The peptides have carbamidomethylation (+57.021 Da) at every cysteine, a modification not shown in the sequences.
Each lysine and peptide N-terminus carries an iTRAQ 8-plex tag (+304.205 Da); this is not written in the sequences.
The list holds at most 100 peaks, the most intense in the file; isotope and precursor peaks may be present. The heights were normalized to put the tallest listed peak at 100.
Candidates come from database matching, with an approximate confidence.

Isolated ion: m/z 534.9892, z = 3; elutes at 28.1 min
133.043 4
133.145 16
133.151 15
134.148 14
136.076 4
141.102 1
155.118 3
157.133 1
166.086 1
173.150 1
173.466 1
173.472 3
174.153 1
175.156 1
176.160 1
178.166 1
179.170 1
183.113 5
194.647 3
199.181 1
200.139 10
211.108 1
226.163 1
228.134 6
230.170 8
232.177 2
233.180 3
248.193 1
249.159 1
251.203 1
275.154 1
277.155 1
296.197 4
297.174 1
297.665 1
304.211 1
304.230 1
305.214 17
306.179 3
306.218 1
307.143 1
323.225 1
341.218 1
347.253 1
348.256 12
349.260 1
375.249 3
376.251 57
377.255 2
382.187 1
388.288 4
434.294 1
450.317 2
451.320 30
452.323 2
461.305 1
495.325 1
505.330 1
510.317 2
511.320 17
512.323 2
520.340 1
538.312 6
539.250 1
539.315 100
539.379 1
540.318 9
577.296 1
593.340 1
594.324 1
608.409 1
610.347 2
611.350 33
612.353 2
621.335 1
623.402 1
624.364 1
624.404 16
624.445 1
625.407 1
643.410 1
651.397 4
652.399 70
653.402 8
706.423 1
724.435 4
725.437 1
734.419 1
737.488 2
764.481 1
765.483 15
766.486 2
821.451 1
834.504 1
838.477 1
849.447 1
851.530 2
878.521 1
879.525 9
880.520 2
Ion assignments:
ion	m/z
y1	451.320
y1 2+	226.163
y2	611.350
y2 2+	306.179
y3	724.435
y4	838.477
b1	376.251
b2	539.315
b3	652.399
b4	765.483
b5	879.525
y1-NH3	434.294
y2-H2O	593.340
y2-NH3	594.324
y2-NH3 2+	297.665
y3-H2O	706.423
y4-NH3	821.451
a1	348.256
a2	511.320
a3	624.404
a4	737.488
a5	851.530
internal LN-CO	200.139
internal LN	228.134
internal YL-CO	249.159
internal YL	277.155
internal LLN	341.218
imm. C(cam)	133.043
imm. Y	136.076
tag ion	305.214
tag ion isotope	306.218
a1 isotope	349.260
b1 isotope	377.255
y1 isotope	452.323
a2 isotope	512.323
b2 isotope	540.318
y2 isotope	612.353
a3 isotope	625.407
b3 isotope	653.402
y3 isotope	725.437
b4 isotope	766.486
b5 isotope	880.520
Sequence: AYLLNICK
Probability: 99%
PTMs: only the fixed ones
Calculated monoisotopic mass: 1601.9425 Da
Mass error: +2.1 ppm
Explained intensity: 78%
Cleavages seen: 7 of 7
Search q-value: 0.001
Organism: Saccharomyces cerevisiae
Order not shown by the fragments: none

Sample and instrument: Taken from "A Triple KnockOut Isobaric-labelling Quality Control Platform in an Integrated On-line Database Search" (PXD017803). The sample was taken from Saccharomyces cerevisiae. Proteolysis: trypsin. The fragmentation method was HCD.